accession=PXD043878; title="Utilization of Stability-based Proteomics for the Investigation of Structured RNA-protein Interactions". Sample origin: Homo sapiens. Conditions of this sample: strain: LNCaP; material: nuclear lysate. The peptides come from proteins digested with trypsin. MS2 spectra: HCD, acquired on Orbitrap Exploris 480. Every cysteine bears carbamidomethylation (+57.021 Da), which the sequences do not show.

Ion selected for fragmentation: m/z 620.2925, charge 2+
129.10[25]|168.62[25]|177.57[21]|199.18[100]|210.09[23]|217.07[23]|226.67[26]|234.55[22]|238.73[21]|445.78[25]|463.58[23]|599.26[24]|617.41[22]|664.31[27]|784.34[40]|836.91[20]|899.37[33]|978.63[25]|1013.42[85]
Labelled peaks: 599.26 [y4], 784.34 [y6 +NA], 899.37 [y7 +D], 1013.42 [y8 +N], 199.18 [a2]
Matches:
- IINDNATYCR | 90%
PTMs: only the fixed ones
Elemental formula: C51H82N16O18S
Calculated mass: 1238.5714 Da
Precursor mass error: -0.7 ppm
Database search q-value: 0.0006
Source protein: Nucleolar protein 56 (NOP56, O00567)
Protein positions: 203-212
Precursor neutral mass: 1238.570 Da